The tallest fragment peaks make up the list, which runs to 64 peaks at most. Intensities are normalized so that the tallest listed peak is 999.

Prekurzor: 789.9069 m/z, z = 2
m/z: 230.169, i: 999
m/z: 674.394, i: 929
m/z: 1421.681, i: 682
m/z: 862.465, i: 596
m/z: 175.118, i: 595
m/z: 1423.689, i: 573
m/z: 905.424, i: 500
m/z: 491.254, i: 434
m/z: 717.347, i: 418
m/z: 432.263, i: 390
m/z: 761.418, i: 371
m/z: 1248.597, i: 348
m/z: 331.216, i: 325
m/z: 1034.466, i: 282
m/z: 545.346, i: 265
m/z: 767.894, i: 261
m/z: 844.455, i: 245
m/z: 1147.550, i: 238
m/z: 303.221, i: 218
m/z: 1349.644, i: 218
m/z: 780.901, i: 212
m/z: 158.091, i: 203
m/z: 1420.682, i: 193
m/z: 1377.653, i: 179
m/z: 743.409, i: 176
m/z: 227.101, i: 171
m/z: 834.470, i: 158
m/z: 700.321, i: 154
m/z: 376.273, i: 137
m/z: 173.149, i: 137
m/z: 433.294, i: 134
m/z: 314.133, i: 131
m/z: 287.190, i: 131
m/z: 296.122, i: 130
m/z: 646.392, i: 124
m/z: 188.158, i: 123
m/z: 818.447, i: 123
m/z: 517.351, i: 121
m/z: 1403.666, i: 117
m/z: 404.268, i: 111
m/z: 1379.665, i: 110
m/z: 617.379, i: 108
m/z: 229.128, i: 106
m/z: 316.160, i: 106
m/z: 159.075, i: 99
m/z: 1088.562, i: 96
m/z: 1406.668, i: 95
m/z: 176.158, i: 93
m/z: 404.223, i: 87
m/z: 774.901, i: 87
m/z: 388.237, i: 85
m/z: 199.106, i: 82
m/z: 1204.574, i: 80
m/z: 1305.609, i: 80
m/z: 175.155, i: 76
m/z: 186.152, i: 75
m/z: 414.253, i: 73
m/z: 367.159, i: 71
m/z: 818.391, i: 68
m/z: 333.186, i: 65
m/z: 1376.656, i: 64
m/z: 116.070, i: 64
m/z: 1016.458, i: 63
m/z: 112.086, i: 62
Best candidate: (+229.16)-TTLESTPESASAR, near certain, 99%
Intensity explained: 70%
Backbone bonds with an ion: 10 of 12
Observed mass: 1577.799 Da
Order not fixed by the main ion series: P7-E8, S11-A12
What each peak is: 175.118 -> y1 | 333.186 -> y3 | 404.223 -> y4 | 491.254 -> y5 | 717.347 -> y7 | 818.391 -> y8 | 905.424 -> y9 | 1034.466 -> y10 | 1147.550 -> y11 | 1248.597 -> y12 | 331.216 -> b1 | 432.263 -> b2 | 545.346 -> b3 | 674.394 -> b4 | 761.418 -> b5 | 862.465 -> b6 | 1088.562 -> b8 | 158.091 -> y1-NH3 | 229.128 -> y2-NH3 | 316.160 -> y3-NH3 | 700.321 -> y7-NH3 | 1016.458 -> y10-H2O | 414.253 -> b2-H2O | 743.409 -> b5-H2O | 844.455 -> b6-H2O | 303.221 -> a1 | 404.268 -> a2 | 517.351 -> a3 | 646.392 -> a4 | 834.470 -> a6 | 780.901 -> precursor-H2O^2 | 159.075 -> int(SA) | 199.106 -> int(TP) | 227.101 -> int(PE) | 296.122 -> int(PES-H2O) | 314.133 -> int(PES) | 112.086 -> imm. R-NH3 | 230.169 -> whole tag

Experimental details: Digestion of the proteins employed trypsin. The spectra were recorded with HCD fragmentation.